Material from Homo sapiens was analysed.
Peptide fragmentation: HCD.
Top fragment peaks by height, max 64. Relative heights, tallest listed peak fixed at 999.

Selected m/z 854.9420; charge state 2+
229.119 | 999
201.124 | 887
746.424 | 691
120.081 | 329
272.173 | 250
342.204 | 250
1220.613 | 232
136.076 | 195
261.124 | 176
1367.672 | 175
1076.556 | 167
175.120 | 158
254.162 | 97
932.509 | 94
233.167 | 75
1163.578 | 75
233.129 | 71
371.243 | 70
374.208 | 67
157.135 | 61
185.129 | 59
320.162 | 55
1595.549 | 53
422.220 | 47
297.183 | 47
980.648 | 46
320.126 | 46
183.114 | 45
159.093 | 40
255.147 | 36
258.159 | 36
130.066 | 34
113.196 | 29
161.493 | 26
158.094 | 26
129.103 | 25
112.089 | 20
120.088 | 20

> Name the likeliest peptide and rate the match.
DLLFGSGSWPRPYLT
How sure: 99%
Other contenders: none close

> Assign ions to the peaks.
112.089,Imm-R-17
120.081,Imm-F
136.076,Imm-Y
159.093,Imm-W
201.124,a2
229.119,b2
233.129,int. PY-28
254.162,int. PR
261.124,int. PY
342.204,b3
374.208,int. PYL
746.424,y6
932.509,y7
1076.556,y9
1163.578,y10
1220.613,y11
1367.672,y12

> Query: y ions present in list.
y6, y7, y9, y10, y11 and y12.

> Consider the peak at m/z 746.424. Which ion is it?
It is y6 at m/z 746.424: the last 6 residues (PRPYLT), charge 1+.

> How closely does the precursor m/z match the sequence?
The calculated m/z is 854.9383, so the error is +4.3 ppm.